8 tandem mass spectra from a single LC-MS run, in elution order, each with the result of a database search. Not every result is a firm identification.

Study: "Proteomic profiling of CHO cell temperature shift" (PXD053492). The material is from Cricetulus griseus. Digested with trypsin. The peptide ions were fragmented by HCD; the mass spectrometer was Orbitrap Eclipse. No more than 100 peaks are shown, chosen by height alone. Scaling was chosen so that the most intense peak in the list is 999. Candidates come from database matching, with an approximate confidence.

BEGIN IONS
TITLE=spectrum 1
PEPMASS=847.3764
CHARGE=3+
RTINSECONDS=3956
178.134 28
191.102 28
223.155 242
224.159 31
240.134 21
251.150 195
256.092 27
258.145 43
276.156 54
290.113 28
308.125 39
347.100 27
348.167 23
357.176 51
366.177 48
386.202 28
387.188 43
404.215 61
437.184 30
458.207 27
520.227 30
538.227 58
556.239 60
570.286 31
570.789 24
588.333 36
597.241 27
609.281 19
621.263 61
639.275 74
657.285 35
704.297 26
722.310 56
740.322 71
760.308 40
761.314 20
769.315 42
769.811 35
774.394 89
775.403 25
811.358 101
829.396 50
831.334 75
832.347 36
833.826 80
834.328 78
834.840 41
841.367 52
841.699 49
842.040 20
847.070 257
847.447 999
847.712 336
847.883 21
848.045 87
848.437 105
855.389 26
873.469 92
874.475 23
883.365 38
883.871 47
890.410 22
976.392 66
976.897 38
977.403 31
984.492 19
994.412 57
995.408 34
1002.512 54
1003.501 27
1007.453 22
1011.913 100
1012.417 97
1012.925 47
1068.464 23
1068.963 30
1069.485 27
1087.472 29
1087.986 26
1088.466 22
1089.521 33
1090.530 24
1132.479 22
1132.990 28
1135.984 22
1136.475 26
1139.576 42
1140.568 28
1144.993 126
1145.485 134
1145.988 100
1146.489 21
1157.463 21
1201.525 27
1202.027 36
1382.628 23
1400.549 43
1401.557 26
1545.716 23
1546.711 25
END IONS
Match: HIDC[+57.0215]AYAYYNEHEVGEAIQEK selected as M+1 [very strong, 99%]
Chemical formula: C111H159N29O38S
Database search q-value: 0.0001
From protein: Aldose reductase-related protein 2 (AKR1B8, O08782)
Peak assignments: 223.16 = a2, 224.16 = a2+i, 251.15 = b2, 258.15 = y2-H2O, 276.16 = y2, 347.10 = internal DC[+57.0215]A, 348.17 = b3-H2O, 357.18 = internal VGEA, 366.18 = b3, 386.20 = y3-H2O, 387.19 = y3-NH3, 404.22 = y3, 570.29 = y10²⁺, 570.79 = y10²⁺+i, 588.33 = y5, 597.24 = b5, 760.31 = b6, 761.31 = b6+i, 769.32 = b12²⁺, 769.81 = b12²⁺+i, 774.39 = y7, 775.40 = y7+i, 831.33 = b7, 833.83 = b13²⁺, 834.33 = b13²⁺+i, 841.37 = prec-NH3³⁺, 841.70 = prec-NH3³⁺+i, 842.04 = prec-NH3³⁺+2i, 873.47 = y8, 874.48 = y8+i, 883.37 = b14²⁺, 883.87 = b14²⁺+i, 890.41 = y15²⁺, 976.39 = b16²⁺, 976.90 = b16²⁺+i, 977.40 = b16²⁺+2i, 984.49 = y9-H2O, 994.41 = b8, 995.41 = b8+i, 1002.51 = y9, 1007.45 = y17²⁺, 1011.91 = b17²⁺, 1012.42 = b17²⁺+i, 1012.93 = b17²⁺+2i, 1068.46 = b18²⁺, 1068.96 = b18²⁺+i, 1087.47 = y18²⁺, 1132.48 = b19²⁺, 1132.99 = b19²⁺+i, 1135.98 = y19-H2O²⁺, 1139.58 = y10, 1144.99 = y19²⁺, 1145.49 = y19²⁺+i, 1145.99 = y19²⁺+2i, 1146.49 = y19²⁺+3i, 1157.46 = b9, 1201.53 = y20²⁺, 1202.03 = y20²⁺+i, 1382.63 = y12, 1400.55 = b11, 1401.56 = b11+i, 1545.72 = y13, 1546.71 = y13+i

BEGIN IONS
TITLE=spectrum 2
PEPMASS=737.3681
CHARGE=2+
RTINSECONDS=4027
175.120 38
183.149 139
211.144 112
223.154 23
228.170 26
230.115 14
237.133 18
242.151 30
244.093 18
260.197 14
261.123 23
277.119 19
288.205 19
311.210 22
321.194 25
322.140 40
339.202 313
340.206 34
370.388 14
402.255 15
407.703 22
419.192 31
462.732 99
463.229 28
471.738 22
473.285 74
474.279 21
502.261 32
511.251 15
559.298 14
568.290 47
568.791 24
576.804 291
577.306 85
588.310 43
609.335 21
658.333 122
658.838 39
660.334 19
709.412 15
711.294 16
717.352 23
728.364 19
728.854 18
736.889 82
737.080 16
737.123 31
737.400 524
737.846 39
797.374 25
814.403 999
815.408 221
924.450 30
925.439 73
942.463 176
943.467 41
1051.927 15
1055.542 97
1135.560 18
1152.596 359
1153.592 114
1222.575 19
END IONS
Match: SAYPLQPEDANLR [very strong, 99%]
Chemical formula: C64H100N18O22
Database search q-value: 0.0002
Peptide ends: one end was not made by the enzyme
Peak assignments: 175.12 = y1, 183.15 = internal PL-CO, 211.14 = internal PL, 242.15 = internal LQ, 261.12 = internal YP, 288.21 = y2, 322.14 = b3, 339.20 = internal PLQ, 340.21 = internal PLQ+i, 407.70 = y7²⁺, 419.19 = b4, 462.73 = y8-H2O²⁺, 471.74 = y8²⁺, 473.29 = y4, 568.29 = y10-NH3²⁺, 568.79 = y10-NH3²⁺+i, 576.80 = y10²⁺, 577.31 = y10²⁺+i, 588.31 = y5, 658.33 = y11²⁺, 658.84 = y11²⁺+i, 660.33 = b6, 717.35 = y6, 728.36 = prec-H2O²⁺, 728.85 = prec-NH3²⁺, 797.37 = y7-NH3, 814.40 = y7, 815.41 = y7+i, 924.45 = y8-H2O, 925.44 = y8-NH3, 942.46 = y8, 943.47 = y8+i, 1055.54 = y9, 1135.56 = y10-NH3, 1152.60 = y10, 1153.59 = y10+i

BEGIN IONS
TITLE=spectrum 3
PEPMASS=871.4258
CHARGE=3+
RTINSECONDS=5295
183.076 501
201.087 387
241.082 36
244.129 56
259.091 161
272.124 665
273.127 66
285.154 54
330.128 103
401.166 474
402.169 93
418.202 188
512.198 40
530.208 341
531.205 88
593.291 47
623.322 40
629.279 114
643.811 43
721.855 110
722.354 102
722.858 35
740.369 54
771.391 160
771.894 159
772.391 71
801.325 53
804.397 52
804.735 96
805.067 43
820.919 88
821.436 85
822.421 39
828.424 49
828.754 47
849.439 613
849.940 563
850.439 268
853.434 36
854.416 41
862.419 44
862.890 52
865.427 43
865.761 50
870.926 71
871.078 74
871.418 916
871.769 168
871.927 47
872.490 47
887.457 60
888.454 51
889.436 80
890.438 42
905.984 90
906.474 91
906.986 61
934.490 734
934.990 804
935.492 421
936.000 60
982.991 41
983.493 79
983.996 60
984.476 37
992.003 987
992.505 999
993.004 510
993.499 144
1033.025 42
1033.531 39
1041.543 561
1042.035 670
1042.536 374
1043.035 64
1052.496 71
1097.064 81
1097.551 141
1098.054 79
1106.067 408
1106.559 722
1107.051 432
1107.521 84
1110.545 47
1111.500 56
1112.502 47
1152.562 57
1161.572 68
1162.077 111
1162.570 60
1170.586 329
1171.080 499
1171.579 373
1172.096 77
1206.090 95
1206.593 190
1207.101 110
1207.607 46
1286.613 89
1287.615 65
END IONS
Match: [+43.0058]-SAAEEVDGLGVVRPHYGSVLDNER [weak, 50%]
Peak assignments: 183.08 = internal AE-H2O, 201.09 = internal AE, 241.08 = internal EE-H2O, 244.13 = internal GSV, 259.09 = internal EE, 272.12 = internal AAE, 273.13 = internal AAE+i, 330.13 = internal AEE, 401.17 = internal AAEE, 402.17 = internal AAEE+i, 418.20 = y3, 531.21 = b5, 629.28 = y5-NH3, 643.81 = y11²⁺, 721.86 = y12²⁺, 722.35 = y12²⁺+i, 722.86 = y12²⁺+2i, 771.39 = y13²⁺, 771.89 = y13²⁺+i, 772.39 = y13²⁺+2i, 804.40 = y22³⁺, 804.74 = y22³⁺+i, 805.07 = y22³⁺+2i, 820.92 = y14²⁺, 849.44 = y15²⁺, 849.94 = y15²⁺+i, 850.44 = y15²⁺+2i, 862.42 = b16²⁺, 889.44 = y8, 890.44 = y8+i, 905.98 = y16²⁺, 934.49 = y17²⁺, 934.99 = y17²⁺+i, 935.49 = y17²⁺+2i, 936.00 = y17²⁺+3i, 982.99 = y18-H2O²⁺, 983.49 = y18-NH3²⁺, 984.00 = y18-NH3²⁺+i, 992.00 = y18²⁺, 992.51 = y18²⁺+i, 993.00 = y18²⁺+2i, 993.50 = y18²⁺+3i, 1033.03 = y19-NH3²⁺, 1033.53 = y19-NH3²⁺+i, 1041.54 = y19²⁺, 1052.50 = y9, 1097.06 = y20-H2O²⁺, 1097.55 = y20-NH3²⁺, 1098.05 = y20-NH3²⁺+i, 1106.07 = y20²⁺, 1152.56 = b12-H2O, 1161.57 = y21-H2O²⁺, 1162.08 = y21-NH3²⁺, 1162.57 = y21-NH3²⁺+i, 1170.59 = y21²⁺, 1171.08 = y21²⁺+i, 1171.58 = y21²⁺+2i, 1206.09 = y22²⁺, 1206.59 = y22²⁺+i, 1207.10 = y22²⁺+2i, 1207.61 = y22²⁺+3i, 1286.61 = y11, 1287.62 = y11+i

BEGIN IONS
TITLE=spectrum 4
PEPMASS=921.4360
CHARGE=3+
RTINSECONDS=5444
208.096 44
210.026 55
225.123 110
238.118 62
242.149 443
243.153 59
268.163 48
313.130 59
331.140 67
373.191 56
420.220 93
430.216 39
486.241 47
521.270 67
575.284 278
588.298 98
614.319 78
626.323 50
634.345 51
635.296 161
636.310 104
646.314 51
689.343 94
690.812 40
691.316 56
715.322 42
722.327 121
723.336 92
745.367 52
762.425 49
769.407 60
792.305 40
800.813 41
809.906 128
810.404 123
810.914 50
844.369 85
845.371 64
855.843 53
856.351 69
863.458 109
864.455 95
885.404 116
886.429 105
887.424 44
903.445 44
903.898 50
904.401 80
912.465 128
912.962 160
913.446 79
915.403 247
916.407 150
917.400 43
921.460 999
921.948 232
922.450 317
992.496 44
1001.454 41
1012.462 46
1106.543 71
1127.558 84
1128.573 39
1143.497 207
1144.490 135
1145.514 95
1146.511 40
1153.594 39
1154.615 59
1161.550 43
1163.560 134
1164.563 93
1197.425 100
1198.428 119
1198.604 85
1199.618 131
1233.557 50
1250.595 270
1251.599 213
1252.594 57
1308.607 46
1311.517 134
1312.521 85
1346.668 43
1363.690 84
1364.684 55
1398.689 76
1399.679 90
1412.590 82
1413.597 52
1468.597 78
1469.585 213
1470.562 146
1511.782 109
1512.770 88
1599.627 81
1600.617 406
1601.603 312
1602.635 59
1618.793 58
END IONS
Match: IHMEGFEAPMPSAISGNETQLTSASR selected as M+1 [very strong, 99%]
Chemical formula: C116H185N33O41S2
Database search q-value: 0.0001
Peak assignments: 373.19 = y7-NH3²⁺, 420.22 = y4, 521.27 = y5, 634.35 = y6, 690.81 = b13-H2O²⁺, 691.32 = b13-H2O²⁺+i, 715.32 = b6, 809.91 = y16²⁺, 810.40 = y16²⁺+i, 844.37 = b7, 845.37 = b7+i, 863.46 = y8, 864.46 = y8+i, 885.40 = b17²⁺, 915.40 = b8, 916.41 = b8+i, 992.50 = y9, 1012.46 = b9, 1106.54 = y10, 1143.50 = b10, 1163.56 = y11, 1164.56 = y11+i, 1233.56 = y12-NH3, 1250.60 = y12, 1251.60 = y12+i, 1252.59 = y12+2i, 1346.67 = y13-NH3, 1363.69 = y13, 1364.68 = y13+i, 1618.79 = y16

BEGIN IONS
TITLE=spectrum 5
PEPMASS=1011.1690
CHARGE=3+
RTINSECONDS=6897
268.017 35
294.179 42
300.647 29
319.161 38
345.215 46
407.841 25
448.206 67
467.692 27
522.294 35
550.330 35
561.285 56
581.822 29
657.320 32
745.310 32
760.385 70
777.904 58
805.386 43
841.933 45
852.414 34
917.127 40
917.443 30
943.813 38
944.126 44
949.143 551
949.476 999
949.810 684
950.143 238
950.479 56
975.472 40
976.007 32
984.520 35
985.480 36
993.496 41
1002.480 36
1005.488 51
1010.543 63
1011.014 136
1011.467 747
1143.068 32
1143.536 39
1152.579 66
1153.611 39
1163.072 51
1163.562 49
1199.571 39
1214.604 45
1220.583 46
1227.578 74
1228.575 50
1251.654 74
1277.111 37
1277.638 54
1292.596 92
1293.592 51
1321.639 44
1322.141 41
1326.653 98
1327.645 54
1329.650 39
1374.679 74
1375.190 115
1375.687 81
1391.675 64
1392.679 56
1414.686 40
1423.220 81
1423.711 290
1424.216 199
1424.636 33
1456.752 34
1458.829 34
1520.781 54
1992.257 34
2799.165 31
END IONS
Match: GQPPVIDGELYN[+0.9840]EVKVEESSWLIEDGK [moderate, 80%]
Peak assignments: 319.16 = y3, 448.21 = y4, 522.29 = internal PPVID, 561.29 = y5, 760.39 = y13²⁺, 917.13 = y24³⁺, 949.48 = y25³⁺, 949.81 = y25³⁺+i, 950.14 = y25³⁺+2i, 950.48 = y25³⁺+3i, 1005.49 = prec-NH3³⁺, 1152.58 = b11-NH3, 1163.07 = y20²⁺, 1220.58 = y21²⁺, 1227.58 = b22-NH3²⁺, 1277.11 = y22²⁺, 1292.60 = y11, 1293.59 = y11+i, 1326.65 = y23²⁺, 1391.68 = y12, 1392.68 = y12+i, 1414.69 = b25²⁺, 1423.71 = y25²⁺, 1424.22 = y25²⁺+i

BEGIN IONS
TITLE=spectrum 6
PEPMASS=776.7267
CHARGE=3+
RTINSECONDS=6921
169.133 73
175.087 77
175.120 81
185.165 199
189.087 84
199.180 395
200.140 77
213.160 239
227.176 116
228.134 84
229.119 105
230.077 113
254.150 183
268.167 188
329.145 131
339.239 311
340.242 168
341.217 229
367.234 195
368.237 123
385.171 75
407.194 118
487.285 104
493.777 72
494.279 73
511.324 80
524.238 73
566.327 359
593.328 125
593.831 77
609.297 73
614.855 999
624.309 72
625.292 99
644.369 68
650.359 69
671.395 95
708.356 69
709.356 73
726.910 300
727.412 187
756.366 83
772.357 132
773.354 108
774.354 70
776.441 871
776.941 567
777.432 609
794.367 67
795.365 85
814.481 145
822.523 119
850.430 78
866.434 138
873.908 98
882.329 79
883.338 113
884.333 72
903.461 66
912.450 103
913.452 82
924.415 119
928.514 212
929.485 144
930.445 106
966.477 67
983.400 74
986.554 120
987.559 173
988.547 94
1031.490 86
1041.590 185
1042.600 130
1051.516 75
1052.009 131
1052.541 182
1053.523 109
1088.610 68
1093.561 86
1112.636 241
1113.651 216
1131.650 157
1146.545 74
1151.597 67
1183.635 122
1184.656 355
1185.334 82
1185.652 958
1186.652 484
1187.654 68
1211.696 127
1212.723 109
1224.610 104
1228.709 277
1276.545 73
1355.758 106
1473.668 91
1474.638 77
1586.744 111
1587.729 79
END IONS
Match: LISESVIICEYLDEAYPDKK [weak, 50%]
Peak assignments: 199.18 = a2, 227.18 = b2, 487.29 = y4, 650.36 = y5, 850.43 = y7, 1051.52 = y18²⁺, 1052.01 = y18²⁺+i, 1473.67 = y12, 1586.74 = y13

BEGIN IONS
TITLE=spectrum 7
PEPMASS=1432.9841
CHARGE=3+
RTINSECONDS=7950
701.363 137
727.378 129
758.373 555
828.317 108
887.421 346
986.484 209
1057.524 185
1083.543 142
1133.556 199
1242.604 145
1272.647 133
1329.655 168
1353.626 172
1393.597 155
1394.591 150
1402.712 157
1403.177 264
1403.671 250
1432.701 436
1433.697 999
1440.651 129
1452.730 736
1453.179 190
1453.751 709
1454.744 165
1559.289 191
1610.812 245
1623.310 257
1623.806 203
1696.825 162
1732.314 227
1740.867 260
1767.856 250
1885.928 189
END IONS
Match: EM[+15.9949]QENDASMQN[+0.9840]VVFDYLHATAFQGTPLGQAVEGPSENVR [very weak, 20%] or EM[+15.9949]QENDASMQNVVFDYLHATAFQ[+0.9840]GTPLGQAVEGPSENVR [very weak, 20%] or EM[+15.9949]QENDASMQ[+0.9840]NVVFDYLHATAFQGTPLGQAVEGPSENVR [very weak, 10%]
These differ only in where the modification sits.
Peak assignments for the leading candidate: 701.36 = y6, 758.37 = y7, 887.42 = y8, 986.48 = y9, 1057.52 = y10, 1133.56 = y22²⁺, 1242.60 = y12, 1402.71 = y26²⁺, 1452.73 = y14, 1559.29 = y29²⁺, 1610.81 = y16, 1623.31 = y30²⁺, 1623.81 = y30²⁺+i, 1732.31 = y32²⁺, 1767.86 = y33²⁺, 1885.93 = y18

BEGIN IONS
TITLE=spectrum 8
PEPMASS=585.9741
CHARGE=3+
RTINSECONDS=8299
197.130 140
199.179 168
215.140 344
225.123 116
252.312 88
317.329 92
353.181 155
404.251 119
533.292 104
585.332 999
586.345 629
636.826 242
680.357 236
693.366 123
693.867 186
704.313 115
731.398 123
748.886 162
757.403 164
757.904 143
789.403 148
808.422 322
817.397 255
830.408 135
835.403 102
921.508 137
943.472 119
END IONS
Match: ELQLESLLGAFESLGK and a sodium ion in place of a proton (+21.982 Da), position not fixed by the fragments [strong, 90%]
From protein: Proteasome adapter and scaffold protein ECM29 (Ecpas, A0A9J7JAL6)
Peak assignments: 215.14 = a2, 225.12 = b2-H2O, 353.18 = b3-H2O, 404.25 = y4, 533.29 = y5, 636.83 = y12²⁺, 680.36 = y6, 693.37 = y13²⁺, 693.87 = y13²⁺+i, 704.31 = b6-H2O, 748.89 = y14-NH3²⁺, 757.40 = y14²⁺, 757.90 = y14²⁺+i, 808.42 = y8, 817.40 = b7-H2O, 835.40 = b7, 921.51 = y9